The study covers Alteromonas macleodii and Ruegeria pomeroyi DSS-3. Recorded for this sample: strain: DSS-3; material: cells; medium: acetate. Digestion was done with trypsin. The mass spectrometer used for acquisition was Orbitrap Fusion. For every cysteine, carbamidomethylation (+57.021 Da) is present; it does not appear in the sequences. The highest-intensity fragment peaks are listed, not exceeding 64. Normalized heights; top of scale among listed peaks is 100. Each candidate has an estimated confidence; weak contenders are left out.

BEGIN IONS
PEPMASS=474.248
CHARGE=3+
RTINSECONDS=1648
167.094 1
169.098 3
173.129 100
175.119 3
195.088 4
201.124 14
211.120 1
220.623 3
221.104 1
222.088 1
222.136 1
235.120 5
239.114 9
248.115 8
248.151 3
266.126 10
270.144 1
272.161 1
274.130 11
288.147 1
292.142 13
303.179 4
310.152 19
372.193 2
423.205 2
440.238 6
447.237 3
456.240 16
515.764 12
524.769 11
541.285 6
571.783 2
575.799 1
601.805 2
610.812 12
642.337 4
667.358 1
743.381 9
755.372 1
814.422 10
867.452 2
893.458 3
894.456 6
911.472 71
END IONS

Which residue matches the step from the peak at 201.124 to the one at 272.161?
The gap comes to 71.037. The residue that fits is alanine (A), residue mass 71.037.

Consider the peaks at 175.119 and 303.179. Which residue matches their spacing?
Gap of 128.060 observed, consistent with residue mass 128.059 for glutamine (Q).

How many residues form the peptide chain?
Residue count: 13.

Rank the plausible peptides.
SIATHPATTTHQR
Probability correct: 0.99

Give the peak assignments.
a(2)+ 173.129, y(8)+ 911.472, internal-ATH 310.152, y(8)++ 456.240, b(2)+ 201.124, internal-ATH-H2O 292.142, y(11)++ 610.812, y(9)-H2O++ 515.764, y(9)++ 524.769, internal-HQ 266.126, y(7)+ 814.422, y(6)+ 743.381, internal-TH 239.114, y(3)+ 440.238, y(4)+ 541.285, internal-HP 235.120, y(5)+ 642.337, y(2)+ 303.179, y(1)+ 175.119, y(3)++ 220.623, y(8)-H2O++ 447.237, internal-PA 169.098, y(8)-H2O+ 893.458, y(11)-H2O++ 601.805, y(6)++ 372.193, internal-TH-CO 211.120, b(3)+ 272.161, internal-TH-H2O 221.104, internal-PAT 270.144, y(12)++ 667.358

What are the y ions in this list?
y1, y2, y3, y4, y5, y6, y7, y8, y9, y11 and y12.